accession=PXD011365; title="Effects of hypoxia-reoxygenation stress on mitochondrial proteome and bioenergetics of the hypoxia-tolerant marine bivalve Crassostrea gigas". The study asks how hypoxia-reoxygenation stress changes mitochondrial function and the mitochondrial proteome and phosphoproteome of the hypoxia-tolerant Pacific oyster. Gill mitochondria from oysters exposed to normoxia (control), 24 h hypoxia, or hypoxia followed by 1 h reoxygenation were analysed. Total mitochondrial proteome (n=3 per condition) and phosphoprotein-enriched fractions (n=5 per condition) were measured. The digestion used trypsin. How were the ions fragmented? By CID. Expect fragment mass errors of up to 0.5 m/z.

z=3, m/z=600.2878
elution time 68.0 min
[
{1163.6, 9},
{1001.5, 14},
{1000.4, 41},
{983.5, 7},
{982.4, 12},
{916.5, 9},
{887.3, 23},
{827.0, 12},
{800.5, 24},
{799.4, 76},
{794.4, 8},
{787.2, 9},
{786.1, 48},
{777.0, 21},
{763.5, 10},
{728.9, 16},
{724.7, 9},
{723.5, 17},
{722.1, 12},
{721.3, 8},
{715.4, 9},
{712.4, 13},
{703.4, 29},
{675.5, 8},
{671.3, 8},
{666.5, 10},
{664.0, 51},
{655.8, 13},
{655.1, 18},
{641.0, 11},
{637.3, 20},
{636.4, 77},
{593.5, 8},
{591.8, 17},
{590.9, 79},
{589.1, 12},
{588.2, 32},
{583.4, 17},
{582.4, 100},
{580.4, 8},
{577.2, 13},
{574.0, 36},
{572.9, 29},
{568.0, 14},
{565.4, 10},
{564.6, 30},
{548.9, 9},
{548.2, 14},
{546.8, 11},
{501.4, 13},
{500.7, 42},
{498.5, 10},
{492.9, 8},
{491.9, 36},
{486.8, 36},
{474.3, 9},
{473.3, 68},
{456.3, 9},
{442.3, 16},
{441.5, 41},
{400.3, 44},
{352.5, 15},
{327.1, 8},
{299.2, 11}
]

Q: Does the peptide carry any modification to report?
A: None to report.

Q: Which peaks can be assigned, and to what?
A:
m/z 582.4: b10^2
m/z 636.4: y5
m/z 799.4: y6
m/z 473.3: y4
m/z 664.0: b11^2
m/z 786.1: y13^2
m/z 400.3: y6^2
m/z 500.7: b9^2
m/z 1000.4: b9
m/z 491.9: b9-18^2
m/z 703.4: b12-18^2
m/z 800.5: y6 iso1
m/z 887.3: b8
m/z 637.3: y5 iso1
m/z 1001.5: b9 iso1
m/z 712.4: b12^2 or y12-18^2
m/z 827.0: b14^2
m/z 982.4: b9-18
m/z 474.3: y4 iso1
m/z 715.4: b6
m/z 1163.6: b10
m/z 721.3: y12^2
m/z 983.5: b9-18 iso1

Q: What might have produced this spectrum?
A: DLENKDDGLYYPQTK [high]